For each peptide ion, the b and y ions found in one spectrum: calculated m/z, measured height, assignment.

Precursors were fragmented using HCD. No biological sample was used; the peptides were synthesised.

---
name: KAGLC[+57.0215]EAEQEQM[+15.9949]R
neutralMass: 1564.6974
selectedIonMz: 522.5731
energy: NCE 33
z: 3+
moz: [175.119,200.139,225.610,257.161,265.641,322.154,330.163,354.161,365.681,370.245,418.682,430.203,450.213,454.201,494.232,530.276,558.753,579.255,659.318,707.314,719.308,730.355,836.357,859.398,907.394,987.456,1036.436,1116.499]
abundance: [0.25,0.06,0.05,0.05,0.11,0.26,0.18,0.06,0.08,0.41,0.01,0.05,0.57,0.01,0.02,0.49,0.02,0.77,1.00,0.59,0.02,0.67,0.22,0.29,0.05,0.06,0.01,0.01]
label: ["y1+","b2+","y3++","b3+","b5++","y2+","b6++","y5++","b7++","b4+","y6++","b8++","y3+","y7++","b9++","b5+","b10++","y4+","b6+","y5+","y12++","b7+","y6+","b8+","y7+","b9+","y8+","b10+"]

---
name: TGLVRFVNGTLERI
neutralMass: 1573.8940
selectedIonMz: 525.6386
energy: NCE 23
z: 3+
moz: [132.102,159.076,264.169,265.668,272.160,288.203,316.192,337.703,344.703,371.229,387.237,401.725,417.246,444.259,472.769,523.293,530.330,602.844,631.377,644.356,652.378,674.398,688.399,708.920,722.407,737.430,773.467,802.442,887.510,944.531]
abundance: [0.11,0.27,0.04,0.07,0.24,0.04,0.06,0.06,0.04,0.04,0.17,0.10,0.26,0.19,0.08,0.14,0.47,0.37,0.13,0.11,1.00,0.11,0.31,0.73,0.09,0.62,0.19,0.35,0.05,0.05]
label: ["y1+","b2+","b5++","y4++","b3+","y2+","y5++","b6++","y6++","b4+","b7++","y7++","y3+","b8++","b9++","b10++","y4+","y10++","y5+","b12++","y11++","b6+","y6+","y12++","b13++","y13++","b7+","y7+","b8+","b9+"]

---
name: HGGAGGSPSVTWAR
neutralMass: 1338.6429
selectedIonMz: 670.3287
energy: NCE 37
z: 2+
moz: [175.119,195.088,252.109,323.146,380.168,524.221,533.283,719.383,816.436,903.468,960.490,1017.511,1088.548,1145.570,1202.591]
abundance: [0.26,0.73,0.19,0.17,0.06,0.07,0.09,0.06,0.32,0.06,0.14,0.35,0.14,0.47,1.00]
label: ["y1+","b2+","b3+","b4+","b5+","b7+","y4+","y6+","y7+","y8+","y9+","y10+","y11+","y12+","y13+"]

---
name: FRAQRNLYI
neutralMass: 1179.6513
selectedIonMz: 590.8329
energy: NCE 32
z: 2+
moz: [132.102,295.165,304.177,330.190,387.212,443.754,503.272,525.286,806.452,877.489]
abundance: [0.14,0.57,0.14,0.29,0.29,0.29,0.14,0.43,0.14,1.00]
label: ["y1+","y2+","b2+","b5++","b6++","b7++","b4+","b8++","y6+","y7+"]

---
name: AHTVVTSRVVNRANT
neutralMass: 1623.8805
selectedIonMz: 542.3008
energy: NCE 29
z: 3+
moz: [209.103,310.151,559.307,608.841,609.336,658.376,708.900,777.429]
abundance: [0.44,0.07,0.04,0.11,0.06,0.30,1.00,0.01]
label: ["b2+","b3+","y10++","y11++","b6+","y12++","y13++","y14++"]

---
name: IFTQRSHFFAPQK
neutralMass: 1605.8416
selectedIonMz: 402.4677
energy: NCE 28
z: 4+
moz: [147.113,186.616,261.160,275.171,292.157,369.203,372.224,415.888,435.733,437.732,443.261,449.570,481.248,490.266,498.593,509.267,559.299,582.801,590.330,618.320,623.328,673.852,733.399,737.398,870.458]
abundance: [0.17,0.02,0.03,0.03,0.02,0.04,0.41,0.01,0.08,0.02,0.21,0.30,0.03,0.03,1.00,0.09,0.03,0.05,0.22,0.06,0.16,0.22,0.01,0.13,0.02]
label: ["y1+","y3++","b2+","y2+","y7+++","y6++","y3+","y10+++","b7++","y7++","y4+","y11+++","y8++","b4+","y12+++","b8++","y9++","b9++","y5+","b10++","y10++","y11++","b6+","y6+","b7+"]

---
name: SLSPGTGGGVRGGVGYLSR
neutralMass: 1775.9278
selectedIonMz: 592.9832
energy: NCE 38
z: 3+
moz: [175.119,201.123,262.151,288.155,375.235,538.298,560.815,589.325,595.320,617.836,668.360,696.871,745.397,751.410,788.913,808.431]
abundance: [0.19,0.42,0.03,0.08,0.04,0.03,0.03,0.08,0.09,0.35,0.35,1.00,0.88,0.03,0.54,0.12]
label: ["y1+","b2+","y2+","b3+","y3+","y4+","y11++","y12++","y5+","y13++","y14++","y15++","y16++","y7+","y17++","y8+"]

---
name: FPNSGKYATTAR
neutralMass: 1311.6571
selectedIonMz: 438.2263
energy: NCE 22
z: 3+
moz: [175.119,245.128,246.156,341.680,347.204,359.171,397.695,433.214,434.238,448.251,477.754,519.289,534.775,583.302,631.320,682.352]
abundance: [0.01,0.09,0.03,0.06,0.07,0.01,0.06,0.12,0.06,0.22,0.13,0.16,0.67,1.00,0.07,0.09]
label: ["y1+","b2+","y2+","y6++","y3+","b3+","b7++","b8++","y8++","y4+","y9++","y5+","y10++","y11++","b6+","y6+"]

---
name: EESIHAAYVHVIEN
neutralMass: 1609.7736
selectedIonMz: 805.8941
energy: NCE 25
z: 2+
moz: [133.061,259.092,262.103,346.124,375.187,569.270,576.793,596.267,611.315,618.804,667.305,675.346,676.852,738.342,739.867,901.405,944.484,1000.473,1015.521,1137.532,1152.580,1236.601,1349.685]
abundance: [0.15,0.06,0.11,0.08,0.14,0.62,0.13,0.15,0.19,1.00,0.10,0.67,0.09,0.06,0.87,0.08,0.07,0.21,0.21,0.17,0.17,0.10,0.07]
label: ["y1+","b2+","y2+","b3+","y3+","b10++","y10++","b5+","y5+","b11++","b6+","b12++","y12++","b7+","b13++","b8+","y8+","b9+","y9+","b10+","y10+","b11+","b12+"]